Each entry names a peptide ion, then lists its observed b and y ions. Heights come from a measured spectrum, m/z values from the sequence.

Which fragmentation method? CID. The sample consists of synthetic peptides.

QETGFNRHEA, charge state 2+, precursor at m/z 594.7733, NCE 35
(219.098 : 0.04) y2
(258.108 : 0.04) b2
(356.156 : 0.08) y3
(359.156 : 0.03) b3
(387.188 : 0.03) y6²⁺
(416.178 : 0.03) b4
(417.199 : 0.04) b7²⁺
(466.223 : 0.13) y8²⁺
(485.728 : 0.32) b8²⁺
(512.258 : 0.09) y4
(530.744 : 0.02) y9²⁺
(550.249 : 1.00) b9²⁺
(563.246 : 0.25) b5
(626.300 : 0.04) y5
(773.369 : 0.05) y6
(830.390 : 0.12) y7
(833.390 : 0.04) b7
(931.438 : 0.15) y8
(970.449 : 0.18) b8

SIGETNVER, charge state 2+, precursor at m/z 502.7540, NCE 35
(175.119 : 0.04) y1
(201.123 : 0.22) b2
(258.145 : 0.03) b3
(304.162 : 0.06) y2
(387.187 : 0.08) b4
(403.230 : 0.11) y3
(459.238 : 0.03) y8²⁺
(488.235 : 0.03) b5
(517.273 : 0.06) y4
(618.321 : 0.20) y5
(701.346 : 0.02) b7
(747.363 : 0.04) y6
(804.385 : 1.00) y7
(830.389 : 0.03) b8

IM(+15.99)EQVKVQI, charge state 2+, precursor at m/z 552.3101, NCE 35
(260.160 : 0.06) y2
(261.127 : 0.06) b2
(357.729 : 0.03) y6²⁺
(359.229 : 0.03) y3
(390.169 : 0.06) b3
(422.250 : 0.06) y7²⁺
(487.324 : 1.00) y4
(495.768 : 0.12) y8²⁺
(518.228 : 0.06) b4
(586.392 : 0.06) y5
(617.296 : 0.21) b5
(714.451 : 0.06) y6
(745.391 : 0.03) b6
(843.493 : 0.30) y7
(844.460 : 0.30) b7
(972.518 : 0.03) b8

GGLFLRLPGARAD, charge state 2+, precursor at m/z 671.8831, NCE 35
(228.134 : 0.08) b3
(361.183 : 0.02) y3
(375.203 : 0.08) b4
(379.240 : 0.01) b7²⁺
(427.766 : 0.05) b8²⁺
(432.220 : 0.03) y4
(456.277 : 0.04) b9²⁺
(484.785 : 0.04) y9²⁺
(488.287 : 0.09) b5
(489.242 : 0.09) y5
(491.795 : 0.05) b10²⁺
(558.320 : 0.11) y10²⁺
(569.846 : 1.00) b11²⁺
(586.294 : 0.66) y6
(605.364 : 0.56) b12²⁺
(614.862 : 0.48) y11²⁺
(643.372 : 0.56) y12²⁺
(644.388 : 0.73) b6
(699.378 : 0.37) y7
(757.472 : 0.37) b7
(854.525 : 0.08) b8
(855.480 : 0.05) y8
(911.546 : 0.06) b9
(968.564 : 0.03) y9
(982.583 : 0.16) b10
(1115.632 : 0.03) y10

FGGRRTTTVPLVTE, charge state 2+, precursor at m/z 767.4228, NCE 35
(249.108 : 0.08) y2
(348.177 : 0.04) y3
(388.712 : 0.01) b7²⁺
(418.220 : 0.07) b4
(439.236 : 0.08) b8²⁺
(461.261 : 0.01) y4
(488.770 : 0.15) b9²⁺
(537.296 : 0.15) b10²⁺
(558.313 : 0.63) y5
(574.321 : 0.10) b5
(593.838 : 0.58) b11²⁺
(636.867 : 0.10) y11²⁺
(643.372 : 1.00) b12²⁺
(657.382 : 0.25) y6
(665.378 : 0.89) y12²⁺
(675.369 : 0.07) b6
(693.889 : 0.48) y13²⁺
(758.429 : 0.67) y7
(859.477 : 0.10) y8
(877.464 : 0.10) b8
(960.525 : 0.44) y9
(976.532 : 0.36) b9
(1073.585 : 0.01) b10
(1116.626 : 0.12) y10
(1186.669 : 0.03) b11

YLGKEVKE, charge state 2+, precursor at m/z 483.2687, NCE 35
(148.060 : 0.05) y1
(276.155 : 0.08) y2
(277.155 : 0.27) b2
(334.176 : 0.02) b3
(345.195 : 0.09) y6²⁺
(375.224 : 0.18) y3
(401.737 : 0.11) y7²⁺
(409.742 : 0.14) b7²⁺
(462.271 : 0.05) b4
(504.266 : 0.05) y4
(591.314 : 0.16) b5
(632.361 : 0.04) y5
(689.383 : 1.00) y6
(690.382 : 0.46) b6
(802.467 : 0.05) y7
(818.477 : 0.12) b7

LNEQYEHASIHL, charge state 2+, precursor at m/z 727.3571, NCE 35
(228.134 : 0.03) b2
(269.161 : 0.15) y2
(357.177 : 0.06) b3
(382.245 : 0.03) y3
(469.277 : 0.14) y4
(485.235 : 0.05) b4
(536.738 : 0.03) b9²⁺
(540.314 : 0.21) y5
(549.272 : 0.05) y9²⁺
(593.280 : 0.02) b10²⁺
(613.794 : 0.19) y10²⁺
(648.299 : 0.55) b5
(661.810 : 1.00) b11²⁺
(670.815 : 0.58) y11²⁺
(677.373 : 0.32) y6
(777.341 : 0.04) b6
(806.416 : 0.19) y7
(914.400 : 0.17) b7
(969.479 : 0.27) y8
(985.437 : 0.22) b8
(1072.469 : 0.10) b9
(1097.537 : 0.07) y9
(1185.553 : 0.36) b10
(1226.580 : 0.07) y10

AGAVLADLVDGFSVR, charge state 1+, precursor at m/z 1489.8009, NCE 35
(565.309 : 1.00) y5
(680.336 : 0.02) y6
(711.404 : 0.02) b8
(779.405 : 0.01) y7
(810.472 : 0.01) b9
(892.489 : 0.53) y8
(1007.516 : 0.03) y9
(1078.553 : 0.02) y10
(1191.637 : 0.01) y11

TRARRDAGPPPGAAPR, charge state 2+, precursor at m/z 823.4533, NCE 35
(442.744 : 0.02) b8²⁺
(485.294 : 0.20) b4
(581.310 : 0.05) y12²⁺
(641.395 : 0.30) b5
(659.360 : 0.07) y13²⁺
(687.871 : 0.09) b14²⁺
(694.879 : 0.09) y14²⁺
(736.397 : 1.00) b15²⁺
(756.422 : 0.27) b6
(762.426 : 0.18) y8
(772.929 : 0.32) y15²⁺
(884.481 : 0.05) b8
(890.484 : 0.84) y10
(1005.511 : 0.59) y11
(1161.612 : 0.09) y12

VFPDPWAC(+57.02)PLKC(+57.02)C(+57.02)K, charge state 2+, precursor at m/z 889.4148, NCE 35
(467.174 : 0.03) y3
(595.269 : 0.02) y4
(611.780 : 0.02) y9²⁺
(660.307 : 0.64) y10²⁺
(717.820 : 0.01) y11²⁺
(742.356 : 0.01) b6
(766.346 : 1.00) y12²⁺
(805.406 : 0.10) y6
(813.393 : 0.02) b7
(816.362 : 0.01) b13²⁺
(839.881 : 0.09) y13²⁺
(965.437 : 0.06) y7
(973.424 : 0.03) b8
(1036.474 : 0.06) y8
(1183.560 : 0.01) b10
(1222.553 : 0.01) y9
(1311.655 : 0.01) b11
(1319.606 : 0.13) y10
(1531.685 : 0.04) y12

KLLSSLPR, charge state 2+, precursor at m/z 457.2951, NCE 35
(175.119 : 0.02) y1
(242.186 : 0.10) b2
(272.172 : 0.06) y2
(355.270 : 0.09) b3
(370.239 : 0.03) b7²⁺
(385.256 : 0.06) y3
(442.302 : 0.06) b4
(472.288 : 0.15) y4
(529.334 : 0.03) b5
(559.320 : 0.50) y5
(642.419 : 0.04) b6
(672.404 : 1.00) y6
(785.488 : 0.64) y7